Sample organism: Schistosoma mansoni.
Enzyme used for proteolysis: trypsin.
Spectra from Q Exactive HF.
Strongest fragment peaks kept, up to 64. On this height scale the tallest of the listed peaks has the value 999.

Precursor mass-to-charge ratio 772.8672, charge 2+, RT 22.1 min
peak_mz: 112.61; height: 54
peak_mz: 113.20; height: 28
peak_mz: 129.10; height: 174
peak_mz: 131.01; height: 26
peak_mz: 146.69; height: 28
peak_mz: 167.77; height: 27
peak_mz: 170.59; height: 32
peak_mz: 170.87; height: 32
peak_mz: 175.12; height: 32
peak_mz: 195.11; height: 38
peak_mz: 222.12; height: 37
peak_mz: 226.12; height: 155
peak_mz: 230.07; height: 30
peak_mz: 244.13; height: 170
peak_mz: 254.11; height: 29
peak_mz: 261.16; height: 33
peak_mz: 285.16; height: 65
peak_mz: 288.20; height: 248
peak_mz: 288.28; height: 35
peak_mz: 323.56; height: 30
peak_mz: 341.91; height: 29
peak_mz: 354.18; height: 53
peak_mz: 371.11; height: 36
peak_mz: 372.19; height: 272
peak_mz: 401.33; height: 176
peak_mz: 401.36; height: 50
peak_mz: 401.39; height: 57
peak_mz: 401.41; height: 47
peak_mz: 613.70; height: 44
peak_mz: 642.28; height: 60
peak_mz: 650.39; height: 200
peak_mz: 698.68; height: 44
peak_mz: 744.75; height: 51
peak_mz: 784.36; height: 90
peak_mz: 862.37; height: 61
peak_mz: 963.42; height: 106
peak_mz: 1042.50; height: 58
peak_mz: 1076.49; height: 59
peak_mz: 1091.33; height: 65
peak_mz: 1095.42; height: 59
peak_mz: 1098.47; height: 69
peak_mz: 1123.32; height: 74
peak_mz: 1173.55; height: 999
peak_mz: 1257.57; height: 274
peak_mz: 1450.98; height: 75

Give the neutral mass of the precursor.
It comes to 1543.720 Da, via (m/z − 1.00728) × 2.

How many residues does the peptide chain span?
13 amino acid residues.

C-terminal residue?
Lysine (K)

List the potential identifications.
DKQPLTGYHDENK - confident

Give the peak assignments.
m/z 129.10: y1-H2O
m/z 226.12: b2-H2O
m/z 244.13: b2
m/z 261.16: y2
m/z 354.18: b3-H2O
m/z 372.19: b3
m/z 642.28: y5
m/z 862.37: y7
m/z 963.42: y8
m/z 1076.49: y9
m/z 1173.55: y10

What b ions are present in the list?
b2 and b3.

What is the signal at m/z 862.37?
m/z 862.37 is labelled y7, which refers to the last 7 residues (GYHDENK), charge 1+.

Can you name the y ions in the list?
y2, y5, y7, y8, y9 and y10.

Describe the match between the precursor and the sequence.
Compared with the calculated m/z (772.8706), the error amounts to -4.4 ppm.